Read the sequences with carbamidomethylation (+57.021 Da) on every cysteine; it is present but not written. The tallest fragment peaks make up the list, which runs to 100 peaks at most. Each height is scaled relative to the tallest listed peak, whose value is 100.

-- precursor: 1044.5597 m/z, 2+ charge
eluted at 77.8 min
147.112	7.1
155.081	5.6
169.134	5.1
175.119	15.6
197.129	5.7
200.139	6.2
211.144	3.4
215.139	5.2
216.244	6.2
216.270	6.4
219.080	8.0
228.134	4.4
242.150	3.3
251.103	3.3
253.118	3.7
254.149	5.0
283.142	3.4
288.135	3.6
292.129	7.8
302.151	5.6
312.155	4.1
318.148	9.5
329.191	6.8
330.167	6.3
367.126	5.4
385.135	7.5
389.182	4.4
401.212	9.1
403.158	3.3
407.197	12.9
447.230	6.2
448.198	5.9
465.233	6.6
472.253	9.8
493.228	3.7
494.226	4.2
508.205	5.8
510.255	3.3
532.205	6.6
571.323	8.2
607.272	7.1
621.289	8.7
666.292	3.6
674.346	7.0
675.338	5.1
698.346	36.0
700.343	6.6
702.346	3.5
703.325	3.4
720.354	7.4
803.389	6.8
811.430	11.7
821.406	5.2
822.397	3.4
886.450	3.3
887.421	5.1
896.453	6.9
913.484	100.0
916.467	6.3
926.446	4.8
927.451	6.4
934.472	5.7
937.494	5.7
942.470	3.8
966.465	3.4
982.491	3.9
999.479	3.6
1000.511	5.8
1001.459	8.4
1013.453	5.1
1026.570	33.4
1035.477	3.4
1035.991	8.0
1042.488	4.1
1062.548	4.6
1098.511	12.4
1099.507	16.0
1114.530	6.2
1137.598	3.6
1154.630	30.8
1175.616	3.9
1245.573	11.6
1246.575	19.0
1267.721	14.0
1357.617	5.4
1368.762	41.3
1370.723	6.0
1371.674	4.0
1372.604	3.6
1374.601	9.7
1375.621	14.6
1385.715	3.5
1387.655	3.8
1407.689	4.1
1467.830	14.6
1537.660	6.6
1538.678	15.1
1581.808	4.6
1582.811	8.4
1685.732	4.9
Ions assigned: y1+ 175.119, b2-H2O+ 197.129, internal QV-CO 200.139, internal IP 211.144, b2+ 215.139, internal QV 228.134, internal LQ 242.150, internal YQ 292.129, b3-H2O+ 312.155, b3+ 330.167, y4+ 447.230, a4+ 465.233, b4+ 493.228, internal TDYQ 508.205, b5+ 621.289, b6-H2O+ 702.346, b6-NH3+ 703.325, b6+ 720.354, b7-H2O+ 803.389, b7+ 821.406, y9-NH3+ 896.453, y9+ 913.484, b8-H2O+ 916.467, y17++ 937.494, y10+ 1026.570, b9+ 1062.548, y11-NH3+ 1137.598, y11+ 1154.630, b10+ 1175.616, y12+ 1267.721, y13+ 1368.762, y14+ 1467.830
Suggested sequence: LTDYQVTLQIPAANLSANR
Match probability: 0.99
Modifications: none | Molecular formula: C91H150N26O30 | Theoretical neutral mass: 2087.1011 Da | Share of listed intensity explained: 45% | Bonds covered: 11 of 18 | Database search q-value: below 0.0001 | Protein: Kinesin-like protein KIF13A (Kif13a, Q9EQW7) | Measured neutral mass: 2087.105 Da | Order taken from the database: L1-T2, P11-L15, S16-N18
Likely interfering peptide: EDGTFYEFGDDIPEAPER, charge 2, m/z 1043.95; its peaks: y3+ 401.212, y4+ 472.253, y6+ 698.346, y7+ 811.430, y10+ 1098.511, y11+ 1245.573

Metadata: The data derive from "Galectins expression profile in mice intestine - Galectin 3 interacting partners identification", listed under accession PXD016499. Sampled organism(s): Mus musculus. The sample: strain: C57BL/6; material: jejunum enterocytes. enzyme=trypsin. Fragmentation type: HCD.